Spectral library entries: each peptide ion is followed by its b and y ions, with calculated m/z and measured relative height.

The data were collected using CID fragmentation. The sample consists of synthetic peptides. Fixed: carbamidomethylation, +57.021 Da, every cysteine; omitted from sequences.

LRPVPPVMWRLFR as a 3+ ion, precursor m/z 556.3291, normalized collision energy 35
175.119 [3] (y1)
233.660 [1] (b4 2+)
270.192 [10] (b2)
282.187 [8] (b5 2+)
322.187 [1] (y2)
330.713 [4] (b6 2+)
380.247 [2] (b7 2+)
389.230 [2] (y5 2+)
435.271 [4] (y3)
454.750 [2] (y6 2+)
466.314 [23] (b4)
504.284 [1] (y7 2+)
538.807 [18] (b9 2+)
601.337 [49] (y9 2+)
616.858 [2] (b10 2+)
650.871 [3] (y10 2+)
673.400 [3] (b11 2+)
699.397 [100] (y11 2+)
746.934 [11] (b12 2+)
759.488 [5] (b7)
777.452 [10] (y5)
890.528 [3] (b8)

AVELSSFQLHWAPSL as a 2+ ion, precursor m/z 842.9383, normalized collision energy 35
316.187 [42] (y3)
387.224 [2] (y4)
573.303 [1] (y5)
649.830 [1] (b11 2+)
685.349 [7] (b12 2+)
693.364 [2] (y12 2+)
710.362 [5] (y6)
734.372 [8] (b7)
757.886 [3] (y13 2+)
777.391 [11] (b14 2+)
823.446 [3] (y7)
951.505 [4] (y8)
975.515 [3] (b9)
1098.573 [3] (y9)
1112.573 [3] (b10)
1185.605 [3] (y10)
1272.637 [3] (y11)
1298.653 [3] (b11)
1369.690 [100] (b12)

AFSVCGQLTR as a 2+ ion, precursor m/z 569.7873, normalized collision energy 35
175.119 [5] (y1)
219.113 [15] (b2)
276.167 [17] (y2)
287.669 [15] (y5 2+)
306.145 [13] (b3)
367.684 [14] (y6 2+)
389.251 [16] (y3)
405.213 [7] (b4)
417.219 [6] (y7 2+)
460.735 [51] (y8 2+)
517.309 [7] (y4)
534.269 [7] (y9 2+)
574.331 [8] (y5)
622.265 [7] (b6)
734.361 [100] (y6)
750.324 [6] (b7)
833.430 [24] (y7)
863.408 [10] (b8)
920.462 [62] (y8)
964.456 [7] (b9)

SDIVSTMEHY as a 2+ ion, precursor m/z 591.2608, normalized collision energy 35
182.081 [25] (y1)
203.066 [4] (b2)
316.150 [38] (b3)
319.140 [3] (y2)
384.155 [6] (y6 2+)
415.219 [39] (b4)
433.689 [9] (y7 2+)
448.183 [9] (y3)
490.231 [12] (y8 2+)
500.724 [79] (b9 2+)
502.251 [9] (b5)
579.223 [13] (y4)
603.298 [2] (b6)
680.271 [17] (y5)
734.339 [4] (b7)
767.303 [100] (y6)
863.382 [1] (b8)
866.371 [42] (y7)
979.455 [11] (y8)
1000.440 [43] (b9)

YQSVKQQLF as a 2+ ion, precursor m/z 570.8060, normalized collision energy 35
166.086 [7] (y1)
279.170 [11] (y2)
292.129 [42] (b2)
379.161 [5] (b3)
407.229 [7] (y3)
425.245 [2] (y7 2+)
431.725 [13] (b7 2+)
478.230 [9] (b4)
488.267 [100] (b8 2+)
489.274 [7] (y8 2+)
535.287 [5] (y4)
606.325 [4] (b5)
663.382 [16] (y5)
734.383 [5] (b6)
762.451 [9] (y6)
849.483 [75] (y7)
862.442 [20] (b7)
975.526 [20] (b8)
977.541 [2] (y8)

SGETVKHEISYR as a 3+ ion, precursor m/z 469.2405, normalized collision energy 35
145.061 [9] (b2)
175.119 [6] (y1)
213.111 [2] (y3 2+)
269.653 [2] (y4 2+)
274.103 [13] (b3)
334.174 [3] (y5 2+)
338.182 [10] (y2)
370.190 [13] (b7 2+)
375.151 [7] (b4)
402.704 [58] (y6 2+)
425.214 [78] (y3)
434.712 [65] (b8 2+)
474.219 [2] (b5)
491.254 [21] (b9 2+)
516.285 [40] (y8 2+)
534.770 [3] (b10 2+)
538.298 [50] (y4)
566.809 [100] (y9 2+)
602.314 [6] (b6)
616.301 [3] (b11 2+)
631.330 [87] (y10 2+)
659.841 [51] (y11 2+)
667.341 [40] (y5)
739.373 [5] (b7)
804.400 [20] (y6)
868.416 [3] (b8)
932.495 [1] (y7)

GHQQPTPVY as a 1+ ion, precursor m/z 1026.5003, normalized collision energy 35
323.146 [7] (b3)
378.202 [14] (y3)
451.205 [49] (b4)
479.250 [3] (y4)
548.258 [2] (b5)
576.303 [28] (y5)
649.305 [37] (b6)
704.361 [14] (y6)
746.358 [1] (b7)
832.420 [13] (y7)
845.426 [100] (b8)
969.479 [2] (y8)

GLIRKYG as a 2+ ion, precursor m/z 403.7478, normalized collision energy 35
171.113 [8] (b2)
239.103 [31] (y2)
262.153 [1] (y4 2+)
284.197 [1] (b3)
318.695 [39] (y5 2+)
366.232 [100] (b6 2+)
367.198 [35] (y3)
375.237 [28] (y6 2+)
440.298 [10] (b4)
523.299 [23] (y4)
568.393 [72] (b5)
636.383 [47] (y5)

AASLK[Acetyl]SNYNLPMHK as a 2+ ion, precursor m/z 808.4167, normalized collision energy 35
284.172 [10] (y2)
343.198 [1] (b4)
415.212 [4] (y3)
496.246 [1] (b9 2+)
508.753 [1] (y8 2+)
512.265 [100] (y4)
513.303 [18] (b5)
552.269 [1] (y9 2+)
600.335 [3] (b6)
625.349 [14] (y5)
637.322 [15] (y10 2+)
666.834 [3] (b12 2+)
693.864 [15] (y11 2+)
714.378 [3] (b7)
735.364 [6] (b13 2+)
737.380 [32] (y12 2+)
739.392 [19] (y6)
772.898 [5] (y13 2+)
877.441 [7] (b8)
902.455 [14] (y7)
991.484 [8] (b9)
1016.498 [21] (y8)
1103.530 [78] (y9)
1104.568 [70] (b10)
1201.621 [2] (b11)
1273.636 [21] (y10)
1332.662 [9] (b12)
1386.720 [1] (y11)
1469.721 [8] (b13)